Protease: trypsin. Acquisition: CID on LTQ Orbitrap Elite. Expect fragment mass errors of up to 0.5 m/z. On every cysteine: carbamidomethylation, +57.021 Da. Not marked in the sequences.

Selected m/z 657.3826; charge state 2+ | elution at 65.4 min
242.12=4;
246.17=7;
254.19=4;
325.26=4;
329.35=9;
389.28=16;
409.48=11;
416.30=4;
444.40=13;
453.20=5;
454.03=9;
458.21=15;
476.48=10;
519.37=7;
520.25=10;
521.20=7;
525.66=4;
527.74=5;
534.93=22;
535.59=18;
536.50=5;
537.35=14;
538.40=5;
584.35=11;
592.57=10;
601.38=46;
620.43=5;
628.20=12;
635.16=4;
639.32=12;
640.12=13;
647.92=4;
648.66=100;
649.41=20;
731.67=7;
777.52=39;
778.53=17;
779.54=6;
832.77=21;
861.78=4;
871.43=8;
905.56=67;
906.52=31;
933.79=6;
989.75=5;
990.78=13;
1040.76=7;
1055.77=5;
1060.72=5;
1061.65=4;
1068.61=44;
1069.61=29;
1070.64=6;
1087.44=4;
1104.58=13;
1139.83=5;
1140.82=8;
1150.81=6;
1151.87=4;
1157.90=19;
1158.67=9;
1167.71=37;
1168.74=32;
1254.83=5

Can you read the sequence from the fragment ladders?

From precursor m/z 657.3826 and charge 2+, the neutral mass comes to 1312.751 Da.

Reading the y ions from the C-terminus, with water plus a proton (19.018) as the start:
y2 246.17: +227.15 = a gap (could be A + R, or K/Q + V, or L/I + N, in either order)
y3 409.48: +163.31 = Y
y4 537.35: +127.87 = K/Q
y 989.75: +452.40 = residues left unassigned
y 1060.72: +70.97 = A
y 1157.90: +97.18 = P
Going from the last y ion to the whole peptide (MH+): 155.86 = R

b-ion ladder, read starting at the N-terminus, from a single proton (1.007):
b2 254.19: +253.18 = a gap (could be P + R, in either order)
b3 325.26: +71.07 = A
b 777.52: +452.26 = residues left unassigned
b 905.56: +128.04 = K/Q
b 1068.61: +163.05 = Y
b 1167.71: +99.10 = V
Subtracting water and the last b ion from MH+: 128.04 = K/Q

Combined: RPA{452.26}(K/Q)YV(K/Q). These steps give only the mass of each gap.

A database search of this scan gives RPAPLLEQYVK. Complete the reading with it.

PLLE weighs 452.263, for the gap of 452.26.
Its calculated mass is 1312.750 Da, and the precursor gives 1312.751.

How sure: confident
Annotation: 648.66 prec-H2O++, 905.56 b8+, 1068.61 b9+, 777.52 b7+, 1167.71 b10+, 1168.74 b10+ 13C, 906.52 b8+ 13C, 1069.61 b9+ 13C, 534.93 b9++, 1157.90 y10+, 778.53 b7+ 13C, 389.28 b7++, 537.35 y4+, 584.35 b10++, 409.48 y3+, 520.25 y4-NH3+, 519.37 y4-H2O+, 246.17 y2+, 1150.81 b10-NH3+, 620.43 a6+, 989.75 y8+, 1060.72 y9+, 538.40 y4+ 13C, 254.19 b2+, 1151.87 b10-NH3+ 13C, 325.26 b3+, 1061.65 y9+ 13C